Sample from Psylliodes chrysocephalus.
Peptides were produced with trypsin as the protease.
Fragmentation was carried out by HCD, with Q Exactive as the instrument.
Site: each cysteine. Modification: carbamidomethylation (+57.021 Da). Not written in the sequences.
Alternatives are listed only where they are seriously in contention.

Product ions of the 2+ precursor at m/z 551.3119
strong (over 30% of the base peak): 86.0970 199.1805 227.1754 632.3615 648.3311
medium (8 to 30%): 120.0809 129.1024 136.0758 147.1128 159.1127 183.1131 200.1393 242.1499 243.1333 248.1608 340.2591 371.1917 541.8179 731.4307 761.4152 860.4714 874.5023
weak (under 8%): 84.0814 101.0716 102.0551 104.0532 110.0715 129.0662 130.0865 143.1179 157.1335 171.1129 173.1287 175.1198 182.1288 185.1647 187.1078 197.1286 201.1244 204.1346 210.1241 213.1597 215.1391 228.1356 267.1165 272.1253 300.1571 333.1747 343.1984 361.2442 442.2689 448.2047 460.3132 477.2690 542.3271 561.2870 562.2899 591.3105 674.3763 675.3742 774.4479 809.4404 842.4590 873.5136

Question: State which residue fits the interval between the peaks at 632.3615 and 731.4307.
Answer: The interval measures 99.0692 and matches valine (V), residue mass 99.0684.

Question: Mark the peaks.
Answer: 147.1128: y(1); 248.1608: y(2); 361.2442: y(3); 460.3132: y(4); 632.3615: y(6); 731.4307: y(7); 860.4714: y(8); 129.0662: b(2); 242.1499: b(3); 371.1917: b(4); 129.1024: y(1)-H2O; 130.0865: y(1)-NH3; 842.4590: y(8)-H2O; 101.0716: a(2); 343.1984: a(4); 272.1253: internal VGD; 300.1571: internal GLE; 84.0814: imm. K-NH3; 86.0970: imm. L/I; 102.0551: imm. E

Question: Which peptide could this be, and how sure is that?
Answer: {"AGLEVGDVITK": "99%"}

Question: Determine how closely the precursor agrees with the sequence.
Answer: The m/z calculates to 551.3111, so the error is +1.4 ppm.